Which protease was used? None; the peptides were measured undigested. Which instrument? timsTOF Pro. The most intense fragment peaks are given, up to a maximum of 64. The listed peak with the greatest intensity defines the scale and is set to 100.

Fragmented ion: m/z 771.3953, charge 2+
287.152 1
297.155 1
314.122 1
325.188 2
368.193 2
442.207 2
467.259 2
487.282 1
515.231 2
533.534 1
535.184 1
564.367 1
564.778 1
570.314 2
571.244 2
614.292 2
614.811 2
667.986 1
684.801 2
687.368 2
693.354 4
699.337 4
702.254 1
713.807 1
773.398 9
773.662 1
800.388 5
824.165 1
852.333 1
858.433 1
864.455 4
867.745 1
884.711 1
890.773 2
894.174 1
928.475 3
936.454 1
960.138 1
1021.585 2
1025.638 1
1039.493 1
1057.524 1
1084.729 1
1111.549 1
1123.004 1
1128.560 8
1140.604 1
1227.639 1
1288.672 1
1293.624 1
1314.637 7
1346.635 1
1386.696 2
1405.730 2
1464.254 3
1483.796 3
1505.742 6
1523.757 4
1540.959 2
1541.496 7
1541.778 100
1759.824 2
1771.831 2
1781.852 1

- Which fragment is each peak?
  442.207 (y(4)), 571.244 (y(5)), 699.337 (y(6)), 800.388 (y(7)), 928.475 (y(8)), 1057.524 (y(9)), 1128.560 (y(10)), 564.778 (y(10)++), 1227.639 (y(11)), 693.354 (y(13)++), 1386.696 (b(14)), 1111.549 (y(10)-NH3), 297.155 (b(4)-H2O), 467.259 (b(6)-H2O), 1541.778 (parent)

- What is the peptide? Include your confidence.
  GVASVAEKTKEQASH
Estimated probability: 99%
Other possibilities: n/a

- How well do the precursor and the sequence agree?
  Against the calculated m/z of 771.3995, the error is -5.5 ppm.

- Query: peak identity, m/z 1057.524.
  m/z: 1057.524 | Ion: y(9) | Description: the last 9 residues (EKTKEQASH), charge 1+